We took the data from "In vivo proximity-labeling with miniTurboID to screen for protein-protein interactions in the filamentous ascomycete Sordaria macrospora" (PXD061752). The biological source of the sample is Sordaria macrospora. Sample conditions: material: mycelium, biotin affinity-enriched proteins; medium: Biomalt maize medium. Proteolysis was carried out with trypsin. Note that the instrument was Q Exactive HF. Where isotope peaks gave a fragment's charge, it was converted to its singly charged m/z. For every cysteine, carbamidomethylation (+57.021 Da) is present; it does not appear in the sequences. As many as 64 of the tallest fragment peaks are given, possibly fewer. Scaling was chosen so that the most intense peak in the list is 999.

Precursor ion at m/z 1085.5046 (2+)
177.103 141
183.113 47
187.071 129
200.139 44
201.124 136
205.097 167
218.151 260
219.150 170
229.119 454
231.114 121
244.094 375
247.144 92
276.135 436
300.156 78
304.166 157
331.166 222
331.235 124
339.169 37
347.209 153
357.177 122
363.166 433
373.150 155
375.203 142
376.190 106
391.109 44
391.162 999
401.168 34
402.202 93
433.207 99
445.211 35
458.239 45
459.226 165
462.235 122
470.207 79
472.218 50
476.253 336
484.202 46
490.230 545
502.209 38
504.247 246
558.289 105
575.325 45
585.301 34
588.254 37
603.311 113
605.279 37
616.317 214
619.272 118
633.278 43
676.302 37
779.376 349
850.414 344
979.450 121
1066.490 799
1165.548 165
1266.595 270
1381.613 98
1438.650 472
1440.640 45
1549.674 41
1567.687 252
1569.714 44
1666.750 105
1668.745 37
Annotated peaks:
- 218.151: y(2) +AK
- 331.235: y(3) +I
- 616.317: y(6) +D(-h2o)GM
- 779.376: y(7) +Y
- 850.414: y(8) +A
- 979.450: y(9) +E
- 1066.490: y(10) +S
- 1165.548: y(11) +V
- 1266.595: y(12) +T
- 1381.613: y(13) +D
- 1438.650: y(14) +G
- 1567.687: y(15) +E
- 1666.750: y(16) +V
- 229.119: b(2) +ID
- 300.156: b(3) +A
- 357.177: b(4) +G
- 504.247: b(5) +F
- 603.311: b(6) +V
- 200.139: y(2)-H2O
- 1549.674: y(15)-H2O
- 339.169: b(4)-H2O
- 585.301: b(6)-H2O
- 201.124: a(2)
- 476.253: a(5)
- 177.103: GF-CO internal
- 187.071: DA internal
- 205.097: GF internal
- 219.150: FV-CO internal
- 244.094: DAG internal
- 247.144: FV internal
- 276.135: AGF internal
- 304.166: GFV internal
- 375.203: AGFV internal
- 376.190: FVE internal
- 391.162: DAGF internal
- 401.168: VEGD internal
- 433.207: GFVE internal
Candidate: IDAGFVEGDTVSEAYD(-h2o)GMIAK (confidence 85%)
Modifications: dehydration on D16 | Elemental formula: C95H144N22O34S | Monoisotopic mass: 2168.9936 Da | Precursor error: +0.5 ppm | Share of listed intensity explained: 74% | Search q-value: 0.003 | Organism: Sordaria macrospora | Precursor neutral mass: 2168.995 Da | Order not fixed by the main ion series: I1-D2, D16-M18, A20-K21